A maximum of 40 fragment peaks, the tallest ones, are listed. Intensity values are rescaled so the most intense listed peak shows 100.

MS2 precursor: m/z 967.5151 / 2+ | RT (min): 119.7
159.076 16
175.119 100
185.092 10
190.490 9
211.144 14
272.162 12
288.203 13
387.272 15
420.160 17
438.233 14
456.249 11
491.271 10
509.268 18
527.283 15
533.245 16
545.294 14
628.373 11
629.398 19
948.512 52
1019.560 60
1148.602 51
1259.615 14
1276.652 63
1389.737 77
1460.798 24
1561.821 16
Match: SALTTALQEAGFDIEVLR
Confidence in the match: 99%
Alternative assignments: none
Modified residues: none | Molecular formula: C85H140N22O29 | Monoisotopic mass: 1933.0157 Da | Mass error: -0.0 ppm | Cleavages seen: 12 of 17 | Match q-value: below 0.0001 | Stretches of unproven order: S1-A2, T5-A6, G11-D13, I14-E15
Assignments:
* 175.119 = y1
* 288.203 = y2
* 387.272 = y3
* 629.398 = y5
* 948.512 = y8
* 1019.560 = y9
* 1148.602 = y10
* 1276.652 = y11
* 1389.737 = y12
* 1561.821 = y14
* 159.076 = b2
* 272.162 = b3
* 545.294 = b6
* 1259.615 = y11-17
* 456.249 = b5-18
* 527.283 = b6-18

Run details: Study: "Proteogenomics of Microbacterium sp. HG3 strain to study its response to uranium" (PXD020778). The sample analysed here came from Microbacterium sp. Protein digestion was performed with trypsin. MS/MS acquired on Q Exactive HF.